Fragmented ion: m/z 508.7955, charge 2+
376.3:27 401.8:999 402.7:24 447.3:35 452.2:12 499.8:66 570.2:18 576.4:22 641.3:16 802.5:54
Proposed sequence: ITPEEAK[+229.1629], probability 99%
Modified residues: a TMT 6/10/11-plex tag on K7; Formula: C42[13C]4H78N9[15N]O15; Precursor error: +1.2 ppm; Share of listed intensity explained: 97%; Bond coverage: 4 of 6; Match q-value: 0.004
Peaks accounted for: 376.3 is y(1), 401.8 is y(5)++, 447.3 is y(2), 499.8 is prec-H2O++, 570.2 is b(5), 576.4 is y(3), 641.3 is b(6), 802.5 is y(5)

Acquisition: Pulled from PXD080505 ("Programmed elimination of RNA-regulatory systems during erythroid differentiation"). Species in the dataset: Homo sapiens and Mus musculus. Recorded for this sample: material: sorted blood reticulocytes; method: TMT multiplexed, SPS-MS3 with FAIMS; fraction: BPRP fraction 04. The proteins underwent trypsin digestion. Fragmentation used: CID. MS2 resolution: low (0.5 m/z tolerance).